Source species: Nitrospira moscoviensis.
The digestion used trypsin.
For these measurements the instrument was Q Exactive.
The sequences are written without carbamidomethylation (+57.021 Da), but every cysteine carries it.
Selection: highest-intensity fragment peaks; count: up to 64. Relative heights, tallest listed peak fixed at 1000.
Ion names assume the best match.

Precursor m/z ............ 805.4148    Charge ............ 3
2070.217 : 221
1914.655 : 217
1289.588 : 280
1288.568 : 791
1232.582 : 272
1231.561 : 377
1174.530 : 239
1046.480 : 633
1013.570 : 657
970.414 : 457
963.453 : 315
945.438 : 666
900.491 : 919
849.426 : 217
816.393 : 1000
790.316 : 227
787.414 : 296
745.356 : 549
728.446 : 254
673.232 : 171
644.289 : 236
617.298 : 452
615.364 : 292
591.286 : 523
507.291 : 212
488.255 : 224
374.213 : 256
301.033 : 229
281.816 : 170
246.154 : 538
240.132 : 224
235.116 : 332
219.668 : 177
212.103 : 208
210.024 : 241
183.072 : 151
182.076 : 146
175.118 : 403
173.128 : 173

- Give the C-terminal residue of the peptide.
  Arginine, R.

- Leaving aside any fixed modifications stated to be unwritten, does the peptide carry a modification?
  No reportable modification.

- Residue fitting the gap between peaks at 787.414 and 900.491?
  The two peaks differ by 113.077; this matches leucine or isoleucine (L/I), residue mass 113.084.

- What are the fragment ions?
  [(175.118, "y1"), (235.116, "int PH"), (246.154, "y2"), (374.213, "y3"), (488.255, "y4"), (507.291, "b10++"), (591.286, "b6"), (617.298, "y5"), (745.356, "y6"), (787.414, "b8"), (816.393, "y7"), (900.491, "b9"), (945.438, "y8"), (1013.570, "b10"), (1046.480, "y9"), (1174.530, "y11"), (1231.561, "y12"), (1288.568, "y13")]

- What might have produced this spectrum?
  AVDPHAPVIILGGGATEAQENQAR
Assignment confidence: near certain

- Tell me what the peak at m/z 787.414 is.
  Ion b8 is the peak at m/z 787.414: the first 8 residues (AVDPHAPV), charge 1+.

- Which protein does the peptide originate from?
  Putative Response regulator, CheY-like (NITMOv2_4440, A0A0K2GIW9), residues 69 to 92.